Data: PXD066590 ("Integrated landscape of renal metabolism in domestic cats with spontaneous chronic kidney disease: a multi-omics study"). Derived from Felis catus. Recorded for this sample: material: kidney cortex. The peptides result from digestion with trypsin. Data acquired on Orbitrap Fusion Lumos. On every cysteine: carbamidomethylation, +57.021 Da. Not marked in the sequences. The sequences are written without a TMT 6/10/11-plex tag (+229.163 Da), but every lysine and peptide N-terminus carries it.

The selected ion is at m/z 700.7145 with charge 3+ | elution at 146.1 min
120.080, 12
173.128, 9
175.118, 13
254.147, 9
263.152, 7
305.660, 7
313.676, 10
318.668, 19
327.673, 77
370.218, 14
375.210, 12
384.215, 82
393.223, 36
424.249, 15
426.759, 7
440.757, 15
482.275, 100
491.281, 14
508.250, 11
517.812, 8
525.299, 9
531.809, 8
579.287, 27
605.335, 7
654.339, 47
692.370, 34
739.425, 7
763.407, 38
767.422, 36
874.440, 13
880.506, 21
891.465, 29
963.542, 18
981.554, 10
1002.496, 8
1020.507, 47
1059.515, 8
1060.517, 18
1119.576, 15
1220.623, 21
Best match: GHTELLTVEQALADFAR (prob. 0.99)
Theoretical neutral mass: 2099.1214 Da; Mass error: +0.1 ppm; Intensity explained: 91%; Backbone bonds with an ion: 14 of 16; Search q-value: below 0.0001; Protein: Dipeptidyl peptidase 7 (DPP7, A0ABI7YSY0); Taxon: Felis catus
Assigned peaks: 120.08 is imm(F) | 175.12 is y1 | 254.15 is b3-H2O++ | 263.15 is b3++ | 318.67 is b4-H2O++ | 327.67 is b4++ | 375.21 is b5-H2O++ | 384.22 is b5++ | 393.22 is y3 | 424.25 is b2 | 440.76 is b6++ | 482.28 is b7-H2O++ | 491.28 is b7++ | 508.25 is y4 | 525.30 is b3 | 531.81 is b8-H2O++ | 579.29 is y5 | 605.34 is b9++ | 654.34 is b4 | 692.37 is y6 | 739.43 is a5 | 763.41 is y7 | 767.42 is b5 | 874.44 is y8-NH3 | 880.51 is b6 | 891.47 is y8 | 963.54 is b7-H2O | 981.55 is b7 | 1002.50 is y9-H2O | 1020.51 is y9 | 1119.58 is y10 | 1220.62 is y11